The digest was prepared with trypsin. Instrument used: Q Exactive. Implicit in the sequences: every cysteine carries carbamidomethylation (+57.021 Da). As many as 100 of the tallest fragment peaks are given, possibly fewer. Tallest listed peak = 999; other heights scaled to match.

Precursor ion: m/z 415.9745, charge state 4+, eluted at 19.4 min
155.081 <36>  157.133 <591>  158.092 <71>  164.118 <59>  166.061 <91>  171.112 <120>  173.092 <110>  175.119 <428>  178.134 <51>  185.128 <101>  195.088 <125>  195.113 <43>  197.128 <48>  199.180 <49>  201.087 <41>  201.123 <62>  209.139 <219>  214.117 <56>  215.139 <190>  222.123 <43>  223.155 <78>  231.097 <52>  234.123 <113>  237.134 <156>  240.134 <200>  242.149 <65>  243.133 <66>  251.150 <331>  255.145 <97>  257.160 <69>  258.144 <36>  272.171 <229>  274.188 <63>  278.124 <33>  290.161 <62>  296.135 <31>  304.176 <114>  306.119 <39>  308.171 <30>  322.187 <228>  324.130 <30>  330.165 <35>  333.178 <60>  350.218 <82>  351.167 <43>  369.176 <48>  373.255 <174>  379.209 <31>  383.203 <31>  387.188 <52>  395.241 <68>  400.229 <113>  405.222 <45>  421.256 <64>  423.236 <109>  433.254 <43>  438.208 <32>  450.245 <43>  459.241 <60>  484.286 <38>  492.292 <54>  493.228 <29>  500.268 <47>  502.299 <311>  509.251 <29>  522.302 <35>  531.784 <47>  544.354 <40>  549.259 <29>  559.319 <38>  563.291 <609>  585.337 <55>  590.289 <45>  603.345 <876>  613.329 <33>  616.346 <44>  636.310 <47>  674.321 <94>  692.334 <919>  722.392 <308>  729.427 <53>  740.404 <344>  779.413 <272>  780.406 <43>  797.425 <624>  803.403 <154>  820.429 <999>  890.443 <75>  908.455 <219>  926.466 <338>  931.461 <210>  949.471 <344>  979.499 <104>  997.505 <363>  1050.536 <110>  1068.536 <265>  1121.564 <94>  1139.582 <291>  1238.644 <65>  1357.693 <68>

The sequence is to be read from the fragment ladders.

Neutral precursor mass: 1659.869 Da, from m/z 415.9745 at charge 4+.

Here is the y series, read from the C-terminus and starting from water plus a proton (19.018):
y1 175.119: +156.101 = R
y2 274.188: +99.069 = V
y3 373.255: +99.067 = V
y4 502.299: +129.044 = E
y5 603.345: +101.046 = T
y6 740.404: +137.059 = H
y7 797.425: +57.021 = G
y8 926.466: +129.041 = E
y9 997.505: +71.039 = A
y10 1068.536: +71.031 = A
y11 1139.582: +71.046 = A
y12 1238.644: +99.062 = V
Difference between MH+ and the last y ion: 422.23 = a stretch that the mass alone does not identify

b ions read from the N-terminal end; the starting point is a proton (1.007):
b2 173.092: +172.085 = tentatively A + T, order unknown
b4 423.236: +250.144 = tentatively H + L/I, order unknown
b5 522.302: +99.066 = V

From these steps alone: [172.085 Da][250.144 Da]VAAAEGHTEVVR.

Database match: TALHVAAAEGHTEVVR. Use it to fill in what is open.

TA weighs 172.085, for the gap of 172.085.
LH weighs 250.143, for the gap of 250.144.
Calculated mass 1659.869 Da; observed 1659.869 Da.

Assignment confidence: 99%
Ions assigned:
m/z 155.08: b2-H2O
m/z 157.13: int. AL-CO
m/z 158.09: y1-NH3
m/z 171.11: int. VA
m/z 173.09: b2
m/z 175.12: y1
m/z 185.13: int. AL
m/z 195.09: int. GH
m/z 201.09: int. AE
m/z 209.14: int. HV-CO
m/z 214.12: int. AAA
m/z 223.16: int. LH-CO
m/z 231.10: int. TE
m/z 237.13: int. HV
m/z 242.15: int. VAA
m/z 251.15: int. LH
m/z 257.16: y2-NH3
m/z 274.19: y2
m/z 278.12: int. GHT-H2O
m/z 296.14: int. GHT
m/z 306.12: int. EGH-H2O
m/z 308.17: int. HVA
m/z 322.19: int. ALH
m/z 324.13: int. EGH
m/z 330.17: int. TEV
m/z 333.18: y9^3+
m/z 350.22: int. LHV
m/z 373.26: y3
m/z 379.21: int. HVAA
m/z 395.24: a4
m/z 405.22: b4-H2O
m/z 421.26: int. ALHV
m/z 423.24: b4
m/z 459.24: y13^3+
m/z 484.29: y4-H2O
m/z 502.30: y4
m/z 522.30: b5
m/z 585.34: y5-H2O
m/z 603.35: y5
m/z 722.39: y6-H2O
m/z 740.40: y6
m/z 779.41: y7-H2O
m/z 780.41: y15^2+
m/z 797.43: y7
m/z 908.46: y8-H2O
m/z 926.47: y8
m/z 979.50: y9-H2O
m/z 997.51: y9
m/z 1050.54: y10-H2O
m/z 1068.54: y10
m/z 1121.56: y11-H2O
m/z 1139.58: y11
m/z 1238.64: y12
m/z 1357.69: y13-H2O